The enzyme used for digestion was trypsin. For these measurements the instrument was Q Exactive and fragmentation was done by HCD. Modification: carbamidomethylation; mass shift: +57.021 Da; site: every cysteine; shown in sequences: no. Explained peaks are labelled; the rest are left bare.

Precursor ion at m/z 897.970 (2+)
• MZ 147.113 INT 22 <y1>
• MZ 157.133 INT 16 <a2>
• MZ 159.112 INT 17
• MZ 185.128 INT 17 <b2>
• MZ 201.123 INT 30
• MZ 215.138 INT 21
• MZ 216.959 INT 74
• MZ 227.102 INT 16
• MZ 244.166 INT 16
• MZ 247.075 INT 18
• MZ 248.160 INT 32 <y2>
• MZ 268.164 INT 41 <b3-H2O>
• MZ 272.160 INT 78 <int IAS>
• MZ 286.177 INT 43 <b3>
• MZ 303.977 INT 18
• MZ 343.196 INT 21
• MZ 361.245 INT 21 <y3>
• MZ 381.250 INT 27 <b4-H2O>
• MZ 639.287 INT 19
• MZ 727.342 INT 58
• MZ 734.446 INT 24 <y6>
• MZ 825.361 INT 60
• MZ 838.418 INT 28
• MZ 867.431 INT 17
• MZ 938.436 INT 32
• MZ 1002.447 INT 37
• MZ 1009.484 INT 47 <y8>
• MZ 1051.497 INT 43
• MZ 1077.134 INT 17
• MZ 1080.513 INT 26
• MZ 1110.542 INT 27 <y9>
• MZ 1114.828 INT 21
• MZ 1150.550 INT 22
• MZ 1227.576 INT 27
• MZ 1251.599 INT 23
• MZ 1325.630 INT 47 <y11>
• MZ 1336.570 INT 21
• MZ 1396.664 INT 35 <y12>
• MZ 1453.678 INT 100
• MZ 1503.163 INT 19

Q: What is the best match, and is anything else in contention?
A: AITIASQTN[+0.9840]CPLYITK
Confidence in the match: 98%

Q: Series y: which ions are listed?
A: y1, y2, y3, y6, y8, y9, y11 and y12.

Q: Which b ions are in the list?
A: b2 and b3.

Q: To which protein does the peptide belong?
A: DPYSL3 protein (DPYSL3, A7MBI5), residues 353 to 368.

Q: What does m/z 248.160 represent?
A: mz=248.160; ion=y2; description=the last 2 residues (TK), charge 1+